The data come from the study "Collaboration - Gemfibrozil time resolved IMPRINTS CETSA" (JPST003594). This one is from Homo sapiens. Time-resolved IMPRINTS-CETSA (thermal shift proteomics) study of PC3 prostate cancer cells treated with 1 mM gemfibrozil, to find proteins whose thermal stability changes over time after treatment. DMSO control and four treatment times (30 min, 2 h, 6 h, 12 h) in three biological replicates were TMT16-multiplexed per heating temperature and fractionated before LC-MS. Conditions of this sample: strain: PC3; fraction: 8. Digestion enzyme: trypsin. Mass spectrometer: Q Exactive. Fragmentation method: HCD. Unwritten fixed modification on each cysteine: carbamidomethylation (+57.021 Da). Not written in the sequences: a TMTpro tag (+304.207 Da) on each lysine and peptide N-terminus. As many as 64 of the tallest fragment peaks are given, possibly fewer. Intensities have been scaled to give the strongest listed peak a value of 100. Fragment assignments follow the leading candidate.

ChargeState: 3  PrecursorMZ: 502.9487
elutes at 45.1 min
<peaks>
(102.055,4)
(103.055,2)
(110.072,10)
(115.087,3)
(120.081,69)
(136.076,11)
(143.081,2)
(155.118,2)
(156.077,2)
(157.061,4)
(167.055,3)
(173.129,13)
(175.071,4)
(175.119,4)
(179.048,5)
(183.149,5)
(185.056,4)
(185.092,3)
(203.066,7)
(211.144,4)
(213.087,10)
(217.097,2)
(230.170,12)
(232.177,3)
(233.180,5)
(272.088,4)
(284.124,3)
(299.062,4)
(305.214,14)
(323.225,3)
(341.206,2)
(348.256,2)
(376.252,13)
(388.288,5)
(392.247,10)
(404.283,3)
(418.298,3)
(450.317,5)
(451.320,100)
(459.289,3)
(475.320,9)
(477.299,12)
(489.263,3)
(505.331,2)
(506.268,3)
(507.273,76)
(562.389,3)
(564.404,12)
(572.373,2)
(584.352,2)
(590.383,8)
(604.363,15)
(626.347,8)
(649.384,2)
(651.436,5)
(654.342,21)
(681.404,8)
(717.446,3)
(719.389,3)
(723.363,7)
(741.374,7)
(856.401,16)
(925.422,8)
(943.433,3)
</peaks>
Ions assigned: 451.32 -> y1; 507.27 -> b2; 120.08 -> imm F; 654.34 -> b3; 856.40 -> b5; 305.21 -> cleaved tag; 564.40 -> y2; 392.25 -> b1; 626.35 -> a3; 925.42 -> b6-18; 723.36 -> b4-18; 203.07 -> internal SD; 741.37 -> b4; 651.44 -> y3; 175.07 -> internal SD-28; 185.06 -> internal SD-18; 943.43 -> b6; 489.26 -> b2-18
Interpretation: SDFSDSIK
Posterior probability: 0.99
Modified residues: only the fixed ones
Molecular formula: C54[13C]14H109N11[15N]4O22
Precursor error: +1.3 ppm
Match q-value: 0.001
Source protein: Transport and Golgi organization protein 1 homolog (MIA3, Q5JRA6)
Measured neutral mass: 1505.824 Da
Order not fixed by the main ion series: none